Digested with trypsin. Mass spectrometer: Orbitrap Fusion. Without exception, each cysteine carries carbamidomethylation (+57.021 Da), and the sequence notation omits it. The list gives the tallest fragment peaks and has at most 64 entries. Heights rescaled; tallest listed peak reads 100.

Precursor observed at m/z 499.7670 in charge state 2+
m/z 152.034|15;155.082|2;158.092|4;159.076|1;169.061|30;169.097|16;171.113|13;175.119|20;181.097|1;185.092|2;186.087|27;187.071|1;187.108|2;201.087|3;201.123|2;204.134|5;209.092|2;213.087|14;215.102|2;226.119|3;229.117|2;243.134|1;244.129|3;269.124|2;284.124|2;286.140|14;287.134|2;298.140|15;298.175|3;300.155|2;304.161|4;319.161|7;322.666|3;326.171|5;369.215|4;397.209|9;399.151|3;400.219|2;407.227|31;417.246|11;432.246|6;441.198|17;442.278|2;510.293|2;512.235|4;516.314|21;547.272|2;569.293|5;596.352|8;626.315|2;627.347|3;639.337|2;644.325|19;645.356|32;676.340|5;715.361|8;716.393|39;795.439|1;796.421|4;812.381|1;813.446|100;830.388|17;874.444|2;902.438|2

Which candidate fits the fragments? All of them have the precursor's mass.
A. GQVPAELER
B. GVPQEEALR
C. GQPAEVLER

C, namely GQPAEVLER.

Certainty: 0.99
Fragment assignments:
158.092,a2
169.061,b2-NH3
169.097,int PA
175.119,y1
186.087,b2
201.087,int AE
201.123,int EV-CO
226.119,int QP
229.117,int EV
243.134,int LE
287.134,y2-NH3
298.140,int PAE
300.155,int AEV
304.161,y2
397.209,int PAEV
400.219,y3-NH3
407.227,y7++
417.246,y3
510.293,int PAEVL
516.314,y4
627.347,y5-H2O
639.337,int PAEVLE
645.356,y5
716.393,y6
795.439,y7-H2O
796.421,y7-NH3
813.446,y7
Likely also present: AVDAPDIDKG (2+), giving b2 171.113, y2 204.134, b3 286.140, y3 319.161, y4 432.246, y5 547.272, y6 644.325, y7 715.361, y8 830.388